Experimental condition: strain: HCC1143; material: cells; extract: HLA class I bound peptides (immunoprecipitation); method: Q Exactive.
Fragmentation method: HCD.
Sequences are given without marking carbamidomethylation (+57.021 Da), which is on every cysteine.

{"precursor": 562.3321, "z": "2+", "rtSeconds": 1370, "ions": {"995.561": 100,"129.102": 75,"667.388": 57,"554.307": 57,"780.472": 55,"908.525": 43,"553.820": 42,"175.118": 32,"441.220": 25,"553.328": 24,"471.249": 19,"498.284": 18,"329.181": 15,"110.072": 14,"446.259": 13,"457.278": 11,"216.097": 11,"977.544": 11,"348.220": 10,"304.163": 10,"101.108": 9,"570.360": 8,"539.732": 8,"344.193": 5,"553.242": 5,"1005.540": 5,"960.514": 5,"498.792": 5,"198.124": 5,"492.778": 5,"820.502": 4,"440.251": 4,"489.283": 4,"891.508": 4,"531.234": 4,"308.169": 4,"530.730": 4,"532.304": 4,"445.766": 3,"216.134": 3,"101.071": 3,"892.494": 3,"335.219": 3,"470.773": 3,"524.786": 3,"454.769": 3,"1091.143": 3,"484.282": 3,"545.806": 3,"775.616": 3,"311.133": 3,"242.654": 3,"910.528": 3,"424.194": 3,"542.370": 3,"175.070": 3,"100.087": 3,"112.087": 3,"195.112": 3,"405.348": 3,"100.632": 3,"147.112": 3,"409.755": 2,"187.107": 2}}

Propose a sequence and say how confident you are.
KSQLIIHQ(deam)R (high, 85%); or KSQLLLHQ(deam)R (very low, 15%)
Leucine and isoleucine cannot be told apart here.

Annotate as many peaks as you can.
175.12 is y1, 304.16 is y2, 441.22 is y3, 554.31 is y4, 667.39 is y5, 780.47 is y6, 908.53 is y7, 454.77 is y7(2+), 995.56 is y8, 498.28 is y8(2+), 216.13 is b2, 344.19 is b3, 457.28 is b4, 570.36 is b5, 820.50 is b7, 424.19 is y3-NH3, 891.51 is y7-NH3, 446.26 is y7-NH3(2+), 977.54 is y8-H2O, 489.28 is y8-H2O(2+), 198.12 is b2-H2O, 440.25 is b4-NH3, 101.11 is a1, 553.33 is precursor-H2O(2+), 553.82 is precursor-NH3(2+), 216.10 is int. SQ, 329.18 is int. SQL, 101.07 is Q immonium, 110.07 is H immonium, 112.09 is R-NH3 immonium

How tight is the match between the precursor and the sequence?
By calculation the m/z is 562.3327, which means an error of -1.2 ppm.

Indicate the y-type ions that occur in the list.
y1, y2, y3, y4, y5, y6, y7 and y8.

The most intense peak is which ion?
m/z 995.561 represents y8, namely the last 8 residues (SQLIIHQR), charge 1+.